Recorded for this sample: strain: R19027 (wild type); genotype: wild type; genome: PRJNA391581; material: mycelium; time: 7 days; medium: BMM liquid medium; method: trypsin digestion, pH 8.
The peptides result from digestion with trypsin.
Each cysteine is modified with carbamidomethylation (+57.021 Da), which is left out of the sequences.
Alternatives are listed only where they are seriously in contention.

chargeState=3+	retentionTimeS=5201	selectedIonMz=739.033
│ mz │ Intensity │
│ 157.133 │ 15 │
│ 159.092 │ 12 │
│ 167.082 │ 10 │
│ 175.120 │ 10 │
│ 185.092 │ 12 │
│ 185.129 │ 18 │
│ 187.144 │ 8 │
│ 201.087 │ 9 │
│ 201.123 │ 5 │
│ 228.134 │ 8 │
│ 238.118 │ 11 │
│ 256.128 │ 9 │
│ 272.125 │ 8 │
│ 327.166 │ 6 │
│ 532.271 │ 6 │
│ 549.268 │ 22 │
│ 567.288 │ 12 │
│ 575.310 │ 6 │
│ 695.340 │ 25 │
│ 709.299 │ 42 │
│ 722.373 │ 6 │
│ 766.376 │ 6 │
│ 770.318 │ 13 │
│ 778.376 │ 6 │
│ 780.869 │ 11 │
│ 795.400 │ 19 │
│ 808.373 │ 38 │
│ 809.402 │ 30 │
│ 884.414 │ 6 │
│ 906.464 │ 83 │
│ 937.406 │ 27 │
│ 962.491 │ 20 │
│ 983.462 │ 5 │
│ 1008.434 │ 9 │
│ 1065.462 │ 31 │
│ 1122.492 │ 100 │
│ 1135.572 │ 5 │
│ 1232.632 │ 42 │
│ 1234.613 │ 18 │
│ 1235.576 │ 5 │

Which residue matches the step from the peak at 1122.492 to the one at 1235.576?
The gap comes to 113.084. The residue that fits is leucine or isoleucine (L/I), residue mass 113.084.

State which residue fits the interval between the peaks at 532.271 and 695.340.
The interval measures 163.069 and matches tyrosine (Y), residue mass 163.063.

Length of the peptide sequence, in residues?
The peptide has 20 residues.

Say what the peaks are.
549.268 [y4], 709.299 [y5], 808.373 [y6], 937.406 [y7], 1008.434 [y8], 1065.462 [y9], 1122.492 [y10], 1235.576 [y11], 185.129 [b2], 532.271 [b5], 695.340 [b6], 962.491 [b9-H2O], 157.133 [a2], 201.087 [internal AE], 228.134 [internal LGG], 272.125 [internal AEA]

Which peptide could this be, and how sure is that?
IAEAFYLATLGGAEVCCLEK, 99%

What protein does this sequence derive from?
Guanine deaminase (SMACR_08917, A0A8S8ZJU9), residues 371 to 390.

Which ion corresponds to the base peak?
m/z 1122.492 is identified as y10, representing the last 10 residues (GGAEVCCLEK), charge 1+.

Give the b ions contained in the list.
b2, b5 and b6.

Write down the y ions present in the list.
y4, y5, y6, y7, y8, y9, y10 and y11.